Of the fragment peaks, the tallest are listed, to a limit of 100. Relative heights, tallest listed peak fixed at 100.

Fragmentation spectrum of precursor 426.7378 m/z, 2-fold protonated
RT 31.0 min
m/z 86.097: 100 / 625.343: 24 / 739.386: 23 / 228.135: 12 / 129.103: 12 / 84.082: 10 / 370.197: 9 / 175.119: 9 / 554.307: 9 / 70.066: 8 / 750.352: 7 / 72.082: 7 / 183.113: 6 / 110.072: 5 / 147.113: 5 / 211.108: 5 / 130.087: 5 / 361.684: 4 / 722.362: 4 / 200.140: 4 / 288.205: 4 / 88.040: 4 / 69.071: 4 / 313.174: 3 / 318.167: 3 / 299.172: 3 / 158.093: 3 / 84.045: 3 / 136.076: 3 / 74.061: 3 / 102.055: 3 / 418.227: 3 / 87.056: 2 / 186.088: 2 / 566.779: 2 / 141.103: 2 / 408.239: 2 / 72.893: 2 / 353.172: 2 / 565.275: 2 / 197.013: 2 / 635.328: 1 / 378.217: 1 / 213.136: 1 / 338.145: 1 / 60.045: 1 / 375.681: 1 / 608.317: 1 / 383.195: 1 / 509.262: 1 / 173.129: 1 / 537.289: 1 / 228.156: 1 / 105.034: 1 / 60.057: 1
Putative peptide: INAEHIR
Chance of being right: 0.99
Elemental formula: C36H61N13O11; Bonds covered: 5 of 6; Observed mass: 851.461 Da
Peak identities:
- immonium L/I, 86.097
- y5, 625.343
- y6, 739.386
- b2, 228.135
- y6 2+, 370.197
- y1, 175.119
- y4, 554.307
- immonium H, 110.072
- b2-NH3, 211.108
- y6-NH3 2+, 361.684
- y6-NH3, 722.362
- a2, 200.140
- y2, 288.205
- y5 2+, 313.174
- b3, 299.172
- y1-NH3, 158.093
- immonium E-H2O, 84.045
- immonium E, 102.055
- p-NH3 2+, 418.227
- immonium N, 87.056
- int(NA), 186.088
- y3-NH3, 408.239
- b5, 565.275
- int(AEH), 338.145
- y5-NH3, 608.317

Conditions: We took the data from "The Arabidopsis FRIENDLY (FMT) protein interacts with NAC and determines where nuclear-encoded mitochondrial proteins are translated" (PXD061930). The sample originates from Arabidopsis thaliana. The study asks which proteins are near the Arabidopsis FRIENDLY (FMT) protein during translation, using TurboID proximity labelling. Seedlings expressing Turbo-FMT or the Turbo-YFP control were labelled with biotin, with or without prior cycloheximide to block translation. Biotinylated proteins were purified and identified by LC-MS/MS. Conditions of this sample: material: seedlings; time: 8 days growth, 6 h biotin labelling; medium: liquid medium; extract: streptavidin-purified biotinylated proteins, on-bead trypsin digest. Enzyme used for proteolysis: trypsin. Instrument for these spectra: Q Exactive Plus.